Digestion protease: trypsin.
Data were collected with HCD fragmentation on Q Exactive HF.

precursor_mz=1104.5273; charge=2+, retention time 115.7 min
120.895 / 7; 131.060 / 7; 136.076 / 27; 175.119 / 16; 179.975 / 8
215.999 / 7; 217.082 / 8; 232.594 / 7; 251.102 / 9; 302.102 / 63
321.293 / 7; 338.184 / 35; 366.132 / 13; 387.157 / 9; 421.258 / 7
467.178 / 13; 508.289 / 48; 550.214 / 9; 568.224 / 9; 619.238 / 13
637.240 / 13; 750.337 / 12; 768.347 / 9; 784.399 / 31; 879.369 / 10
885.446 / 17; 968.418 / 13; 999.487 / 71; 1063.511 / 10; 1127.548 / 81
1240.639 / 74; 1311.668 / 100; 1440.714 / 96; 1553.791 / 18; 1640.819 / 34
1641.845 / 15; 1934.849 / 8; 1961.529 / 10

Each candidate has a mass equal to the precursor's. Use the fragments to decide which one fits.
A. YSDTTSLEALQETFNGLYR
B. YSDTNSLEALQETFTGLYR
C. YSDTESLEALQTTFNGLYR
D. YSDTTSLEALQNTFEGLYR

YSDTTSLEALQNTFEGLYR, choice D. The number of matched b and y ions is 16 for A, 6 for B, 6 for C and 18 for D.

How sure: near certain
Matched peaks:
136.076  imm. Y
175.119  y1
217.082  int(DT)
251.102  b2
338.184  y2
366.132  b3
467.178  b4
508.289  y4
550.214  b5-H2O
568.224  b5
637.240  b6-H2O
750.337  b7-H2O
768.347  b7
784.399  y6
879.369  b8-H2O
885.446  y7
968.418  b9
999.487  y8
1127.548  y9
1240.639  y10
1311.668  y11
1440.714  y12
1553.791  y13
1640.819  y14